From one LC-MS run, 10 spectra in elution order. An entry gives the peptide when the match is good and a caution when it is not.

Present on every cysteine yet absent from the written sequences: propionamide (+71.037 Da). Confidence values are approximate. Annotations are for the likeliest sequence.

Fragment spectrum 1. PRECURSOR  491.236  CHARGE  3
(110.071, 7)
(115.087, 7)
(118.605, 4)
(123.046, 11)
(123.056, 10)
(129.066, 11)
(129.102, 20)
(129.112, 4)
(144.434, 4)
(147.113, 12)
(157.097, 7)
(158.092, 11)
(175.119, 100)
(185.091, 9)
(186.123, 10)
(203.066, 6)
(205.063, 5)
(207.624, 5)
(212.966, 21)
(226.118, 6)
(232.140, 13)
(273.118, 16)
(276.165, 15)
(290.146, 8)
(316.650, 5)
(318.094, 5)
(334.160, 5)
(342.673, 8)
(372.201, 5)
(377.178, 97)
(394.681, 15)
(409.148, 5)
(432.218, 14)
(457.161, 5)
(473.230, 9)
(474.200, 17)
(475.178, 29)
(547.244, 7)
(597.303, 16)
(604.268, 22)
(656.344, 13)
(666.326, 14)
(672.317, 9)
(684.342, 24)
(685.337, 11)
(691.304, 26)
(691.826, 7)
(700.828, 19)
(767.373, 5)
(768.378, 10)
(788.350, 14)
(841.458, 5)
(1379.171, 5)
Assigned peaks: 175.119: y1 +R | 232.140: y2 +G | 432.218: y4 +AE | 547.244: y5 +D | 604.268: y6 +G | 691.304: y7 +S | 788.350: y8 +P | 394.681: y8 2+ | 672.317: y13 2+ | 700.828: y14 2+ +G | 129.066: b2 +AG | 372.201: b4 +SR | 597.303: b6 +PQ | 684.342: b7 +S | 342.673: b7 2+ | 158.092: y1-NH3 | 691.826: y14-H2O 2+ | 666.326: b7-H2O | 334.160: b7-NH3 2+ | 656.344: a7 | 157.097: internal SP-CO | 185.091: internal SP | 226.118: internal PQ | 129.112: immonium R
Interpretation: AGSRPQSPSGDAEGR (confident)

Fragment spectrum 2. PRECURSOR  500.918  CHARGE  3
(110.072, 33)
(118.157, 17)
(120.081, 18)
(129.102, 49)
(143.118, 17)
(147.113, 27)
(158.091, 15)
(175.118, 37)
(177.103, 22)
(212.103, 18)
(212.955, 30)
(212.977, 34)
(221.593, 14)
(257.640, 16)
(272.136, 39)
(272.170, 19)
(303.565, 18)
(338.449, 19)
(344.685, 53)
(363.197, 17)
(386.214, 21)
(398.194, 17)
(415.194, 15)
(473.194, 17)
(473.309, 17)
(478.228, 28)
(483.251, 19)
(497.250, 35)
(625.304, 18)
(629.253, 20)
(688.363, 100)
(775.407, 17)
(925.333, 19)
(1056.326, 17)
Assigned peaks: 175.118: y1 +R | 363.197: y3 +TS | 478.228: y4 +D | 688.363: y6 +PL | 344.685: y6 2+ | 775.407: y7 +S | 272.136: b2 +RD | 497.250: b4 +PQ | 625.304: b5 +Q | 158.091: y1-NH3 | 398.194: b7-H2O 2+
Interpretation: RDPQQTSPLDTSR (confident)

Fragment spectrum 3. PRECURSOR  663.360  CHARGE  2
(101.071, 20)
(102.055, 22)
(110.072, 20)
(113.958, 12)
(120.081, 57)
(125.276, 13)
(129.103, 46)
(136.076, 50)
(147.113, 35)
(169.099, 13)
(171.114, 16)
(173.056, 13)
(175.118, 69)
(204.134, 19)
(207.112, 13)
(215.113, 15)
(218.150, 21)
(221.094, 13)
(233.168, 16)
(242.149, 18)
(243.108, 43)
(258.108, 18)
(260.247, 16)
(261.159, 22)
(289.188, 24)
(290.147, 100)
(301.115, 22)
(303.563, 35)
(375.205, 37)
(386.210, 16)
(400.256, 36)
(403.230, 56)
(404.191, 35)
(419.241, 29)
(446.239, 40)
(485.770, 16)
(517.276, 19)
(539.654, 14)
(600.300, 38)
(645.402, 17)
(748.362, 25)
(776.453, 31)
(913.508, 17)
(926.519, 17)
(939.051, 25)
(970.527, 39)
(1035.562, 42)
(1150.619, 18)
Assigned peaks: 175.118: y1 +R | 419.241: y3 +PF | 645.402: y5 +LL | 776.453: y6 +M | 913.508: y7 +H | 970.527: y8 +G | 485.770: y8 2+ | 243.108: b4 | 215.113: a4 | 242.149: internal GAI | 110.072: immonium H | 120.081: immonium F
Interpretation: GGGAIGHMLLPFR (confident)

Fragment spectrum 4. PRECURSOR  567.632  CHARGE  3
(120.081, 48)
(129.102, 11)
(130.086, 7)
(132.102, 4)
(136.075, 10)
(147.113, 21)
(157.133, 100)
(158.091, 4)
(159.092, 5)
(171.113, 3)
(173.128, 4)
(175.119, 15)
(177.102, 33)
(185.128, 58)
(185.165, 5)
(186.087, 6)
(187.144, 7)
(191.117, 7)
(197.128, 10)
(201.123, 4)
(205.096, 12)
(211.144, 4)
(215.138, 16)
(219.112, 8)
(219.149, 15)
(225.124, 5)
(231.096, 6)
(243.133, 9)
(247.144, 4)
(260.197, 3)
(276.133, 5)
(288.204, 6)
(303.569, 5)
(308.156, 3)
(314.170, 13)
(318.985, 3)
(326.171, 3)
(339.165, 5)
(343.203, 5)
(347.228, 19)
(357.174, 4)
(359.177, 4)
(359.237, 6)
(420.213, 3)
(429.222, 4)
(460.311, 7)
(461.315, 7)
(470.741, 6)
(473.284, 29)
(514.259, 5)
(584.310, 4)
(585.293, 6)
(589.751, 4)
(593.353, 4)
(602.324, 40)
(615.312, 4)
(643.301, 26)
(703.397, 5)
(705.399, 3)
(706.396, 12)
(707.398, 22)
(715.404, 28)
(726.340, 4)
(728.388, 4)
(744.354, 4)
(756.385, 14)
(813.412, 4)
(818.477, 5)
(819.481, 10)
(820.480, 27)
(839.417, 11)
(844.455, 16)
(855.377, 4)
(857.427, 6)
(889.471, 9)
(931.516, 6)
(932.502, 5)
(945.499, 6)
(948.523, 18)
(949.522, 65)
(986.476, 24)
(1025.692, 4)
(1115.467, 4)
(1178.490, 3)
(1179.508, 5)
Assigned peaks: 175.119: y1 +R | 288.204: y2 +L | 359.237: y3 +A | 473.284: y4 +N | 602.324: y5 +E | 715.404: y6 +L | 844.455: y7 +E | 945.499: y8 +T | 514.259: b4 | 643.301: b5 +E | 756.385: b6 +L | 857.427: b7 +T | 429.222: b7 2+ | 986.476: b8 +E | 158.091: y1-NH3 | 584.310: y5-H2O | 585.293: y5-NH3 | 839.417: b7-H2O | 420.213: b7-H2O 2+ | 615.312: a5 | 728.388: a6 | 339.165: internal LEN-H2O | 357.174: internal LEN
Interpretation: LRDEELTELENALR (confident)
Likely interfering peptide: ALELNMISLK (2+, m/z 566.33): 147.113: y1 | 185.128: b2 | 260.197: y2 | 314.170: b3 | 347.228: y3 | 460.311: y4 | 705.399: y6 | 818.477: y7

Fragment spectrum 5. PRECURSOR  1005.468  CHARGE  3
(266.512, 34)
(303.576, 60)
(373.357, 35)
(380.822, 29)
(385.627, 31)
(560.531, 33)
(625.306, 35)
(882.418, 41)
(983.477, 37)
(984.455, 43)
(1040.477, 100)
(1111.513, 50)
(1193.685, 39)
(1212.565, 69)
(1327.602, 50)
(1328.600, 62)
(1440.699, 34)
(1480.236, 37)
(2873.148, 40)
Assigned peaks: 625.306: y5 | 882.418: y7 +EQ | 983.477: y8 +T | 1040.477: y9 +G | 1111.513: y10 +A | 1212.565: y11 +T | 1327.602: y12 +D | 1440.699: y13 +L | 1328.600: y12 isotope
Interpretation: QVEVDAQQCM(+15.99)LEILDTAGTEQFTAMR (fairly confident)

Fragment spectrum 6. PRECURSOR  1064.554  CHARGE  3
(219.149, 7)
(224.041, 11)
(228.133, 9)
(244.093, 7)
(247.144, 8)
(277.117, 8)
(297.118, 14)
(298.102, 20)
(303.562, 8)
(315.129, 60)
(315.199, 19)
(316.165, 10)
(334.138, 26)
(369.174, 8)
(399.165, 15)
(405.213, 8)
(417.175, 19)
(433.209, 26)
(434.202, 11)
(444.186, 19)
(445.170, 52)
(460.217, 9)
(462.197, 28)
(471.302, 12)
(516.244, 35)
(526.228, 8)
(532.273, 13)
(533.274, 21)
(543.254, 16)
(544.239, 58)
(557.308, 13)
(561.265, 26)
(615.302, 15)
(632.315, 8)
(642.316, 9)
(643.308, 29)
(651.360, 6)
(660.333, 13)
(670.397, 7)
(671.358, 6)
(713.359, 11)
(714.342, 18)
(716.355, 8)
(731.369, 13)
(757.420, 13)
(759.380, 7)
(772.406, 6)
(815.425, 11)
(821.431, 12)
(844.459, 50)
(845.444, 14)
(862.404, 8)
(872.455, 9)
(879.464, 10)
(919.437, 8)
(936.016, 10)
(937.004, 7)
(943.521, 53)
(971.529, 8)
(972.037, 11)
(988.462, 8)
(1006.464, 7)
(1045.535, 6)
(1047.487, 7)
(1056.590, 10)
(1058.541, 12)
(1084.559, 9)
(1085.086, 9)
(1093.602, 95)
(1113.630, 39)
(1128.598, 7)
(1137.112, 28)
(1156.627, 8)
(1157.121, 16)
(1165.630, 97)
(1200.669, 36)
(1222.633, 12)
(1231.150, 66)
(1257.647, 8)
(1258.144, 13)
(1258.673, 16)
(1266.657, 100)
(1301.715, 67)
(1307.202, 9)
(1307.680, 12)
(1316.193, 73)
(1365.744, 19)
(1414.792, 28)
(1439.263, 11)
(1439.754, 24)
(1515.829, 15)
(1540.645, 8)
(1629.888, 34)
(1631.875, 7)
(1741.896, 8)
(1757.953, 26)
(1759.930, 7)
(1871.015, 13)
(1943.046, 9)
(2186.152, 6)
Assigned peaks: 315.199: y3 +PAK | 471.302: y4 +R | 670.397: y6 +AQ | 757.420: y7 +S | 844.459: y8 +S | 943.521: y9 +V | 1113.630: y11 +GI | 1200.669: y12 +S | 1301.715: y13 +T | 651.360: y13 2+ | 1414.792: y14 +I | 1515.829: y15 +T | 1629.888: y16 +N | 1757.953: y17 +Q | 879.464: y17 2+ | 1871.015: y18 +L | 936.016: y18 2+ | 971.529: y19 2+ +A | 2186.152: y21 +PF | 1093.602: y21 2+ | 1137.112: y22 2+ +S | 1165.630: y23 2+ +G | 1231.150: y24 2+ +M | 1266.657: y25 2+ +A | 1316.193: y26 2+ +V | 1365.744: y27 2+ +V | 1439.263: y28 2+ +F | 315.129: b3 +QGE | 462.197: b4 +F | 561.265: b5 +V | 660.333: b6 +V | 731.369: b7 +A | 862.404: b8 +M | 919.437: b9 +G | 1006.464: b10 +S | 1085.086: y21-NH3 2+ | 1128.598: y22-NH3 2+ | 1156.627: y23-H2O 2+ | 1157.121: y23-NH3 2+ | 1222.633: y24-NH3 2+ | 1257.647: y25-H2O 2+ | 1258.144: y25-NH3 2+ | 1307.202: y26-H2O 2+ | 1307.680: y26-NH3 2+ | 297.118: b3-H2O | 298.102: b3-NH3 | 444.186: b4-H2O | 445.170: b4-NH3 | 543.254: b5-H2O | 544.239: b5-NH3 | 642.316: b6-H2O | 643.308: b6-NH3 | 713.359: b7-H2O | 714.342: b7-NH3 | 988.462: b10-H2O | 434.202: a4 | 533.274: a5 | 1058.541: prec-H2O 3+ | 219.149: internal FV-CO | 247.144: internal FV | 277.117: internal EF | 316.165: internal PFA | 334.138: internal GEF | 433.209: internal GEFV | 557.308: internal PFALQ | 972.037: y19 2+ isotope | 1439.754: y28 2+ isotope
Interpretation: QGEFVVAMGSPFALQNTITSGIVSSAQRPAK (confident)

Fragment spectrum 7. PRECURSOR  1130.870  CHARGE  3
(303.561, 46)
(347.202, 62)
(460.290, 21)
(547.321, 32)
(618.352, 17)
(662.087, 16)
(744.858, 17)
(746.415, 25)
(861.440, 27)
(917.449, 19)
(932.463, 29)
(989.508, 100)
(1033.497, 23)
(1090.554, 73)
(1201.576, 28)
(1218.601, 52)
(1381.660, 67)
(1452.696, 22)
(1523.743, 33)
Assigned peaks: 347.202: y3 +TAR | 460.290: y4 +I | 547.321: y5 +S | 618.352: y6 +A | 746.415: y7 +Q | 861.440: y8 +D | 932.463: y9 +A | 989.508: y10 +G | 1090.554: y11 +T | 1218.601: y12 +Q | 1381.660: y13 +Y | 1452.696: y14 +A | 1523.743: y15 +A | 1033.497: b9 | 1201.576: y12-NH3
Interpretation: LETTWMTAVSLSEM(+15.99)AAEAAYQTGADQASITAR (leaning); alternatively LETTWM(+15.99)TAVSLSEMAAEAAYQTGADQASITAR (doubtful)
The peaks do not settle the modification site.

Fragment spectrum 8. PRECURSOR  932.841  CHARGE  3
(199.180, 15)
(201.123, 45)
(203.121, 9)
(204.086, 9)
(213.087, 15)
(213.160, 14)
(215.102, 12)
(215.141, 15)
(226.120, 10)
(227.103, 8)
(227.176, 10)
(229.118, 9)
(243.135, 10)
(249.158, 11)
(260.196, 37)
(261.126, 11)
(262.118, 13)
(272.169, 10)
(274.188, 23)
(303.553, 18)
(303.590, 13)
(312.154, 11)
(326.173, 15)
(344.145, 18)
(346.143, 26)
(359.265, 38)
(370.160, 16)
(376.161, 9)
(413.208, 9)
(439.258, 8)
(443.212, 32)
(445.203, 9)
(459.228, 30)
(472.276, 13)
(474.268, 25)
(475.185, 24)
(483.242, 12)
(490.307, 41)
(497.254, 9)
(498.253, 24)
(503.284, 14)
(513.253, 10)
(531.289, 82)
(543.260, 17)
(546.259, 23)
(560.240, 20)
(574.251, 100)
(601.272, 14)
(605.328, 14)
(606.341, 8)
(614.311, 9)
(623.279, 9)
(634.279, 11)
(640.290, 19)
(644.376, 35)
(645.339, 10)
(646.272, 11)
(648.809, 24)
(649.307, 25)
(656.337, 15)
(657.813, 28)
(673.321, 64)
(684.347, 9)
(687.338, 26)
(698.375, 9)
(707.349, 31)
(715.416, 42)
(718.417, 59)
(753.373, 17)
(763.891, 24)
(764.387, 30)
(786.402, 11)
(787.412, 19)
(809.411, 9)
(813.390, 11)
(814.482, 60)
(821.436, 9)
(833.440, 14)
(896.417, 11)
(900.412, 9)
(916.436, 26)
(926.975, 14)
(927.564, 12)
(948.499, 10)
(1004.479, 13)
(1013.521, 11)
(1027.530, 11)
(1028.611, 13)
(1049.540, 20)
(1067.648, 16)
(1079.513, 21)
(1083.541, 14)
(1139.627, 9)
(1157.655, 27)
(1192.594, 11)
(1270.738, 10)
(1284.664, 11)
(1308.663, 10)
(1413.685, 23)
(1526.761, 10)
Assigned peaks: 274.188: y2 +VR | 474.268: y4 +AE | 531.289: y5 +G | 644.376: y6 +L | 715.416: y7 +A | 814.482: y8 +V | 927.564: y9 +L | 1028.611: y10 +T | 1157.655: y11 +E | 1270.738: y12 +I | 657.813: b12 2+ | 1413.685: b13 +V | 707.349: b13 2+ | 1526.761: b14 +L | 763.891: b14 2+ | 896.417: b8-H2O | 648.809: b12-H2O 2+ | 649.307: b12-H2O 2+ isotope | 764.387: b14 2+ isotope
Interpretation: IAGCLHM(+15.99)TVETAVLIETLVALGAEVR (confident)
Likely interfering peptide: GAWEVIGIEALTSDYLYYISNEYK (3+, m/z 933.12): 543.260: b5 | 656.337: b6 | 1079.513: y8 | 1192.594: y9

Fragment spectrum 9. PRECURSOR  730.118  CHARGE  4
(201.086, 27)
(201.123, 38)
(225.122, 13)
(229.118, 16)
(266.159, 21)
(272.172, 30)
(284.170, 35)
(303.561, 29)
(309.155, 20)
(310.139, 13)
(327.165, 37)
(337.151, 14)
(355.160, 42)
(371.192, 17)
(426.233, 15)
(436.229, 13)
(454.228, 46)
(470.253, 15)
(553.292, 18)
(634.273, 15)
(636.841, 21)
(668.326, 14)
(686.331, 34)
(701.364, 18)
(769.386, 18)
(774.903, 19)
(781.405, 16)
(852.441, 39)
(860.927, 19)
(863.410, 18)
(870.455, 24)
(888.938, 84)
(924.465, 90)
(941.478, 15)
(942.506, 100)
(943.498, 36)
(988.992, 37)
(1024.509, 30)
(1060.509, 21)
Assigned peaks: 284.170: y2 +HK | 942.506: y8 | 636.841: y11 2+ +TTK | 701.364: y12 2+ +E | 774.903: y13 2+ +F | 888.938: y16 2+ +GGN | 924.465: y17 2+ +A | 988.992: y18 2+ +E | 1024.509: y19 2+ +A | 686.331: b7 | 870.455: b9 +LA | 941.478: b10 +A | 266.159: y2-H2O | 355.160: b4-H2O | 454.228: b5-H2O | 553.292: b6-H2O | 668.326: b7-H2O | 781.405: b8-H2O | 852.441: b9-H2O | 201.086: internal AE | 201.123: internal DL-CO | 229.118: internal DL | 371.192: internal DLAA
Interpretation: EGSVVVDLAAEAGGNFETTKPGELYVHK (fairly confident)

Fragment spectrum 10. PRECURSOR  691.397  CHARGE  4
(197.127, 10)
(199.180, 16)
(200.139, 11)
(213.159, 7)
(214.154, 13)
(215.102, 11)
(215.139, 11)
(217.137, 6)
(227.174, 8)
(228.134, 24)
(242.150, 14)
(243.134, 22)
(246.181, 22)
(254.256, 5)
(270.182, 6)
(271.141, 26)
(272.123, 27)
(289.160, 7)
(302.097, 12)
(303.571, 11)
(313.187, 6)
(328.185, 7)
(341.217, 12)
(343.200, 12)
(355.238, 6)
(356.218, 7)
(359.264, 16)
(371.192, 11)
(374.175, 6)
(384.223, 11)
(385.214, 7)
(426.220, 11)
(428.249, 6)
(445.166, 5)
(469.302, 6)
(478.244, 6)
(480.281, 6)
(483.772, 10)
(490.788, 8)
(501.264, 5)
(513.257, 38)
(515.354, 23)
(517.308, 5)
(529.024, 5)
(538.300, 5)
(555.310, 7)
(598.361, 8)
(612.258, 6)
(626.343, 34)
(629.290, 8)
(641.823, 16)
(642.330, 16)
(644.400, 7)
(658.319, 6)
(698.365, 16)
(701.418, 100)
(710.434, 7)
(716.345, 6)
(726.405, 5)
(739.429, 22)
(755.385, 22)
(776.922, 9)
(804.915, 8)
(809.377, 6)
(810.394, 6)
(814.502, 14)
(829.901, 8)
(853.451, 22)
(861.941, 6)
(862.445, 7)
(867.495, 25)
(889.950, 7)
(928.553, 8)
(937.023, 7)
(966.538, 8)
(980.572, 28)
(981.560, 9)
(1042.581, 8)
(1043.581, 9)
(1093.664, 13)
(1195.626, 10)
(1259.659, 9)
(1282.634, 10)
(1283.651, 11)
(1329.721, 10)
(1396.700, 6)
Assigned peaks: 246.181: y2 +VK | 359.264: y3 +I | 515.354: y5 +GV | 644.400: y6 +E | 701.418: y7 +G | 814.502: y8 +L | 928.553: y9 +N | 1042.581: y10 +N | 1329.721: y13 +ASE | 271.141: b3 +AAQ | 384.223: b4 +I | 513.257: b5 +E | 626.343: b6 +L | 739.429: b7 +L | 867.495: b8 +Q | 980.572: b9 +L | 1093.664: b10 +L | 776.922: y15-H2O 2+ | 270.182: internal GVI | 313.187: internal AQI | 341.217: internal LVQ | 356.218: internal IEL | 445.166: internal SENN | 469.302: internal IELL | 1043.581: y10 isotope
Interpretation: AAQIELLQLLVQIASENNLGEGVIVK (confident)
Likely interfering peptide: GVDVIIEMLANVNLSNDLNLLSHGGR (4+, m/z 691.62): 272.123: b3 | 289.160: y3 | 371.192: b4 | 426.220: y4 | 726.405: b7

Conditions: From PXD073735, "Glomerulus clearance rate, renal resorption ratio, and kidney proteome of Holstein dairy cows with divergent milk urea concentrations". Origin (species): Bos taurus. Conditions of this sample: strain: German Holstein; material: kidney cortex and medulla; medium: total mixed ration, 15% crude protein. Proteins were subjected to digestion with trypsin. Analysis was carried out on Q Exactive HF.